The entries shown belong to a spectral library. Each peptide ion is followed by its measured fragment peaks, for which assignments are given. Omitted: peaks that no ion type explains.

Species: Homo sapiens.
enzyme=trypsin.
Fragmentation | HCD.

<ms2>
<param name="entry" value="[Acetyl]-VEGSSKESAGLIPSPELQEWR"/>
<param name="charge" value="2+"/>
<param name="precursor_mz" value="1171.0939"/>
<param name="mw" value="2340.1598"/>
<mz_values>1141.5717 1254.6559 1424.7638 957.4829 1582.8315 1087.5311 1495.7947 1200.6195 731.3893 1069.5173 1711.8774 361.1995 974.4522 1367.7543 618.3038 1044.5182 759.3553 1182.6173 490.2460 917.4329 1124.5597 899.4127 175.1201 630.3088 1123.5593 1059.5370 741.3479 300.1575 612.3008 1183.6038 956.4393 258.1463 240.1349 846.3958</mz_values>
<intensity_values>100 17 12 11 8 7 5 5 4 4 4 4 4 3 3 3 3 3 3 2 2 2 2 2 2 2 2 2 2 1 1 1 1 1</intensity_values>
<annotation>"y9" "y10" "y12" "y7" "y14" "b11" "y13" "b12" "y5" "b11-H2O" "y15" "y2" "b10" "y11" "y4" "y8" "b7" "b12-H2O" "y3" "b9" "y9-NH3" "b9-H2O" "y1" "b6" "y9-H2O" "a11" "b7-H2O" "a3" "b6-H2O" "b12-NH3" "b10-H2O" "internal KE" "internal KE-H2O" "b8"</annotation>
</ms2>
Est. probability: 99%